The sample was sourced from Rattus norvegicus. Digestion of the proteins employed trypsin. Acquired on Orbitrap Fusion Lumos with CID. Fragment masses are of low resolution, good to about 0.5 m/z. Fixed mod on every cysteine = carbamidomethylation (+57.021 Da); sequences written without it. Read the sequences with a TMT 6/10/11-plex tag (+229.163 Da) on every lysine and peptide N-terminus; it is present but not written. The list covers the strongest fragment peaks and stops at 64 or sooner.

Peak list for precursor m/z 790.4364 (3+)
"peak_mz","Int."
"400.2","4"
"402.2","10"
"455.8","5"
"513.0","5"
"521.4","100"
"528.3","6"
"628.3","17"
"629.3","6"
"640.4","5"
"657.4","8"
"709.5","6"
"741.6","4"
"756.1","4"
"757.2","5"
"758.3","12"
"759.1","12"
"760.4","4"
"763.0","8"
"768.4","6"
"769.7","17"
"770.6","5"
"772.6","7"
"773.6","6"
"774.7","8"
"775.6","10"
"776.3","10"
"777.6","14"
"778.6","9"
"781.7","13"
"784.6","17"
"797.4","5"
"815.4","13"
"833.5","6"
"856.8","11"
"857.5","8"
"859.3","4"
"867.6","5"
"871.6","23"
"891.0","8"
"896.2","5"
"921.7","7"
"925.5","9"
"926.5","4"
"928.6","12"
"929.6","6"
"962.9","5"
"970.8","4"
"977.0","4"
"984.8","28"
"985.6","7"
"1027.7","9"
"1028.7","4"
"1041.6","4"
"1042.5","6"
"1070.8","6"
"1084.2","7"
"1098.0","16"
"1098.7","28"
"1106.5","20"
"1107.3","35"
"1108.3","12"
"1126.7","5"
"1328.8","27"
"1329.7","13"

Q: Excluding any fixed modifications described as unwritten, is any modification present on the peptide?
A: No, none.

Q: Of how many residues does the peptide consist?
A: Number of residues: 20.

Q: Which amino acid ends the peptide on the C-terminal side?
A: Arginine, R.

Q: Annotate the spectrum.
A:
* 402.2 = y3
* 628.3 = y5
* 1041.6 = y9
* 521.4 = y9^2
* 856.8 = y16^2
* 921.7 = y17^2
* 400.2 = b2
* 528.3 = b3
* 657.4 = b4
* 815.4 = b6
* 928.6 = b7
* 1027.7 = b8
* 1126.7 = b9
* 1328.8 = b11
* 871.6 = b15^2
* 984.8 = b17^2
* 1098.0 = b19^2
* 925.5 = y8-NH3
* 640.4 = b4-NH3
* 797.4 = b6-H2O
* 629.3 = y5 isotope
* 926.5 = y8-NH3 isotope
* 929.6 = b7 isotope
* 1028.7 = b8 isotope
* 1329.7 = b11 isotope

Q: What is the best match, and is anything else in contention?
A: GLQEGTLVVSDVGTRPEVQR (99%)

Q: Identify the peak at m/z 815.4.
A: m/z 815.4 represents b6, namely the first 6 residues (GLQEGT), charge 1+.

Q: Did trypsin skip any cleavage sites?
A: None.

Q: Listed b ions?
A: b2, b3, b4, b6, b7, b8, b9, b11, b15, b17 and b19.